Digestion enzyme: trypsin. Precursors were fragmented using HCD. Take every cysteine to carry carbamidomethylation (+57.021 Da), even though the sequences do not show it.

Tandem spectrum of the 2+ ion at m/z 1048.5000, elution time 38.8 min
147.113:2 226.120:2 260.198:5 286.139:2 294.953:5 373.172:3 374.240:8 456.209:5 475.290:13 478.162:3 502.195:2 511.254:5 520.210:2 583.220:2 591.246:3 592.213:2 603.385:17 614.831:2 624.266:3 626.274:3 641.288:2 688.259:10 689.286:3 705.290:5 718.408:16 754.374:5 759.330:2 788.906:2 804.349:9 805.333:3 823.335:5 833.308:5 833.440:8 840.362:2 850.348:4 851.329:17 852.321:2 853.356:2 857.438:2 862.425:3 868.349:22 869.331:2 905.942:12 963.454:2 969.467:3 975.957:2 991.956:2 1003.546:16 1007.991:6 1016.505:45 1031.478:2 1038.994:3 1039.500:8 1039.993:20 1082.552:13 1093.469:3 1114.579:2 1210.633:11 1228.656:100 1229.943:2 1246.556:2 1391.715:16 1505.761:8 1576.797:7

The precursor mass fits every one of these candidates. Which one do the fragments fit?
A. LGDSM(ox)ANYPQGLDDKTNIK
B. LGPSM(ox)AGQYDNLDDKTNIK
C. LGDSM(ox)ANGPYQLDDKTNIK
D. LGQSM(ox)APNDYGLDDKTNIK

Answer: A

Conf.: 0.99
What each peak is: [(147.113, "y1"), (226.120, "int(PQ)"), (260.198, "y2"), (286.139, "b3"), (373.172, "b4"), (374.240, "y3"), (456.209, "b5-CH4SO"), (475.290, "y4"), (502.195, "b5-H2O"), (511.254, "int(PQGLD)"), (520.210, "b5"), (591.246, "b6"), (603.385, "y5"), (614.831, "y11^2+"), (641.288, "b7-CH4SO"), (688.259, "b7-NH3"), (705.290, "b7"), (718.408, "y6"), (788.906, "y14^2+"), (804.349, "b8-CH4SO"), (833.440, "y7"), (840.362, "a8"), (850.348, "b8-H2O"), (851.329, "b8-NH3"), (862.425, "y15^2+"), (868.349, "b8"), (905.942, "y16^2+"), (963.454, "y17^2+"), (991.956, "y18^2+"), (1003.546, "y9"), (1016.505, "parent-CH4SO^2+"), (1039.500, "parent-H2O^2+"), (1039.993, "parent-NH3^2+"), (1093.469, "b10"), (1114.579, "y10-NH3"), (1210.633, "y11-H2O"), (1228.656, "y11"), (1246.556, "b12-NH3"), (1391.715, "y12"), (1505.761, "y13"), (1576.797, "y14")]